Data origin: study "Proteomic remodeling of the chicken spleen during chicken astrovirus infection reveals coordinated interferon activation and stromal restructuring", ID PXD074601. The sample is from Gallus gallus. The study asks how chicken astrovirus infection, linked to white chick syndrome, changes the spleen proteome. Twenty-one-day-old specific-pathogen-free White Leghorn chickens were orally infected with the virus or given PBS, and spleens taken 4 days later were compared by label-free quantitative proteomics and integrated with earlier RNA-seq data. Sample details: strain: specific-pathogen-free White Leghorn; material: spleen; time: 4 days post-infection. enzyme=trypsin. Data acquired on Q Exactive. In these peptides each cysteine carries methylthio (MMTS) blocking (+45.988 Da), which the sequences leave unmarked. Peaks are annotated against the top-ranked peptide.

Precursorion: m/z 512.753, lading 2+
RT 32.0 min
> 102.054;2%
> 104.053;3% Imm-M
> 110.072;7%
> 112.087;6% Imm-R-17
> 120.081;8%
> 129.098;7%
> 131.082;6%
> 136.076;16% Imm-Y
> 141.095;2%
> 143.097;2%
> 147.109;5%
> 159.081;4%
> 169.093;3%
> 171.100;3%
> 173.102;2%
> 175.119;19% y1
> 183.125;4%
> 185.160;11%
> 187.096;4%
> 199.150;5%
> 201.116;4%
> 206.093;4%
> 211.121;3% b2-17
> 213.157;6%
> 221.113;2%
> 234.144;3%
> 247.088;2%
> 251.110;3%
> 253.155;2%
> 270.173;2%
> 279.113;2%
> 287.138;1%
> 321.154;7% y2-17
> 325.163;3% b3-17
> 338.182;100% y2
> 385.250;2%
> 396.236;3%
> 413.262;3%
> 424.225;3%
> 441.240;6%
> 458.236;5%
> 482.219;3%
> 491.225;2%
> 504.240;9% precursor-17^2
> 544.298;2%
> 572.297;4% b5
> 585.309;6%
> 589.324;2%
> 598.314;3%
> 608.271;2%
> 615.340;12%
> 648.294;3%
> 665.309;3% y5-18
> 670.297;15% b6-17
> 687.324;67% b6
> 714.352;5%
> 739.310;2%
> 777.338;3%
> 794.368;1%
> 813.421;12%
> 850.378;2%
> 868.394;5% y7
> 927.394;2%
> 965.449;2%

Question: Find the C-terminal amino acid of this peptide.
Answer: Residue: arginine (R).

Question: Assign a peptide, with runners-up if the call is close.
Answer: RANVMDYR (prob. 0.95)

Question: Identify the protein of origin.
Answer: Ovotransferrin (P02789), residues 594 to 601 (other genes whose proteins hold it: 2).

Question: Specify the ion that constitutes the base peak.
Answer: m/z 338.182, ion y2, the last 2 residues (YR), charge 1+.